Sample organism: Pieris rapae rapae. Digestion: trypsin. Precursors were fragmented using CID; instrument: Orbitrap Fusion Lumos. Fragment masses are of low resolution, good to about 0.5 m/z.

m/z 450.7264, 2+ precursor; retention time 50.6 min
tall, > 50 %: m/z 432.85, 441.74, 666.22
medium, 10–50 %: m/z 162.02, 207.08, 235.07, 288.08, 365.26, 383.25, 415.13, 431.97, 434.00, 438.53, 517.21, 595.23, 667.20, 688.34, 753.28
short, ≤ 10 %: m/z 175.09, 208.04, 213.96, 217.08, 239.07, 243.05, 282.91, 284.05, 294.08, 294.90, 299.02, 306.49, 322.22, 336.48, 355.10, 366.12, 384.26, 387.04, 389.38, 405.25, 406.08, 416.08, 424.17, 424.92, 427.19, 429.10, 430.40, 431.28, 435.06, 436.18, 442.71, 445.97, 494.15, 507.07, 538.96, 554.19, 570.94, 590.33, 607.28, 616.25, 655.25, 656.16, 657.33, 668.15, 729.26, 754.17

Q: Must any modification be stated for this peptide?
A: Negative.

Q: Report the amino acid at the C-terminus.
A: Lysine, written K.

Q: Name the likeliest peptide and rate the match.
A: FSATAEFK
Confidence in the match: very high
Not ruled out: none found

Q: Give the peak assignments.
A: 294.08 y2; 494.15 y4; 595.23 y5; 666.22 y6; 753.28 y7; 235.07 b2; 607.28 b6; 406.08 y3-17; 217.08 b2-18; 288.08 b3-18; 207.08 a2; 441.74 parent-18^2; 667.20 y6 iso1

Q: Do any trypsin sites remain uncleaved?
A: Zero missed sites.

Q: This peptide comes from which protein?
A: Ciliary microtubule inner protein 2A-C-like domain-containing protein (PIBRA_LOCUS11206, A0A9P0XHZ3, Pieris brassicae), residues 153 to 160; it is shared, with other genes numbering 1.